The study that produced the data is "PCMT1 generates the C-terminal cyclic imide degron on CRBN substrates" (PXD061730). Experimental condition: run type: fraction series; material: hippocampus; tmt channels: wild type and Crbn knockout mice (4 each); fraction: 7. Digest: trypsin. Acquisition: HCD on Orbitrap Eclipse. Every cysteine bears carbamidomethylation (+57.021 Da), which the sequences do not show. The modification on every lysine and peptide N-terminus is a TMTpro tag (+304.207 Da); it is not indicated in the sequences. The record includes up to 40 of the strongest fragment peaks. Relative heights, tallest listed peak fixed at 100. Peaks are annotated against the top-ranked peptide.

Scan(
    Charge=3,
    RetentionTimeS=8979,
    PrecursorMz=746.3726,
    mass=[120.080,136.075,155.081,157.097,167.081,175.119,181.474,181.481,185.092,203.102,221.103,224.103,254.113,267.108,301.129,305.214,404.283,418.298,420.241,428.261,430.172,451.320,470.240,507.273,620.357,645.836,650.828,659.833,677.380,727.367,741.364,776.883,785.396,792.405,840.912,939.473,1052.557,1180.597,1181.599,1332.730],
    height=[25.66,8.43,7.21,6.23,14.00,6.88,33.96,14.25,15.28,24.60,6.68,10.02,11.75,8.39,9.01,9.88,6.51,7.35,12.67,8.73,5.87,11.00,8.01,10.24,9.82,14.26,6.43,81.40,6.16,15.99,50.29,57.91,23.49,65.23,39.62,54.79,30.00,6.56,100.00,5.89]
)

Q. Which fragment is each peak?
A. 120.080 [imm F], 136.075 [imm Y], 155.081 [GP internal], 185.092 [y2-H2O], 203.102 [y2], 267.108 [EH internal], 301.129 [HY internal], 305.214 [cleaved tag], 420.241 [b1], 430.172 [EHY internal], 507.273 [b2], 620.357 [b3], 650.828 [b9-H2O 2+], 659.833 [b9 2+], 677.380 [b4], 741.364 [b10 2+], 776.883 [b11 2+], 792.405 [b5], 840.912 [b12 2+], 939.473 [b6], 1052.557 [b7], 1181.599 [b8]

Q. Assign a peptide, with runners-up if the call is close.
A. DSLGDFIEHYAQLGPSSP
Certainty: near certain, 99%
Could also be: n/a

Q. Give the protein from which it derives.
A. Transcriptional regulator protein Pur-beta (PURB, Q96QR8, Homo sapiens), residues 85 to 102; number of other genes with the same peptide: 1.

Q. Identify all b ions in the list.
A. b1, b2, b3, b4, b5, b6, b7, b8, b9, b10, b11 and b12.

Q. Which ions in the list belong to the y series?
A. y2.